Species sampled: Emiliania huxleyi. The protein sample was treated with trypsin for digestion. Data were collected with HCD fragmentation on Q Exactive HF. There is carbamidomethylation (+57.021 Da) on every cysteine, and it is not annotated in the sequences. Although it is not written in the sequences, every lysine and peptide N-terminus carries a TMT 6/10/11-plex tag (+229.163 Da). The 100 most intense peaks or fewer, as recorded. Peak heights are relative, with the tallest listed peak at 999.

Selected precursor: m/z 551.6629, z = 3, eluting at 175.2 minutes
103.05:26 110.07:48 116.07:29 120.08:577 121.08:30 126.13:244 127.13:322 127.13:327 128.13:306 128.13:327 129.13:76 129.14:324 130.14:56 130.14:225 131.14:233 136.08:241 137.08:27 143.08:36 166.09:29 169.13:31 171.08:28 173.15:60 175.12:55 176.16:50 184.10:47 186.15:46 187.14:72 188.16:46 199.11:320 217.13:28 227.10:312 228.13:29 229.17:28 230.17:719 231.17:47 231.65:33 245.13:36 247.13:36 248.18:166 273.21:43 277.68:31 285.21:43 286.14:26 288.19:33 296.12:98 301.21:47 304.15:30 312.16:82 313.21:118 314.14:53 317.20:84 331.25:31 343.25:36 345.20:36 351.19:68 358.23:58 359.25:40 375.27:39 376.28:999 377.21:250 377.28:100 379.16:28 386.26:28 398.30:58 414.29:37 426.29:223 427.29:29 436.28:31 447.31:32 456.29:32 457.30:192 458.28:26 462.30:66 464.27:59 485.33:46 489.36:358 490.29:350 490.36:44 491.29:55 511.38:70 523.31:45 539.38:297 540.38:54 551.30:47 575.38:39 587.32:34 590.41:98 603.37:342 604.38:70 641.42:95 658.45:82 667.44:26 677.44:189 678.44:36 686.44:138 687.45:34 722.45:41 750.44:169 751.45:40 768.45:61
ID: M[+15.9949]LLFPESTIK, firm
Mods: oxidation on M1
Molecular formula: C71[13C]8H131N13[15N]2O20S
Matched intensity: 68%
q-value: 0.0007
Taxon: Emiliania huxleyi
Measured neutral mass: 1651.967 Da
Fragment matches: y1 at 376.28, y2 at 489.36, y3 at 590.41, y4 at 677.44, b1 at 377.21, b2 at 490.29, b3 at 603.37, b4 at 750.44, y1-NH3 at 359.25, b2-CH4SO at 426.29, b3-CH4SO at 539.38, b4-CH4SO at 686.44, a2 at 462.30, a3 at 575.38, a4 at 722.45, internal PES-H2O at 296.12, internal PES at 314.14, F immonium at 120.08, cleaved tag at 230.17, tag reporter at 126.13, tag reporter at 127.13, tag reporter at 127.13, tag reporter at 128.13, tag reporter at 128.13, tag reporter at 129.13, tag reporter at 129.14, tag reporter at 130.14, tag reporter at 130.14, tag reporter at 131.14, F immonium isotope at 121.08, cleaved tag isotope at 231.17, y1 isotope at 377.28, b2-CH4SO isotope at 427.29, y2 isotope at 490.36, b2 isotope at 491.29, b3-CH4SO isotope at 540.38, b3 isotope at 604.38, y4 isotope at 678.44, b4-CH4SO isotope at 687.45, b4 isotope at 751.45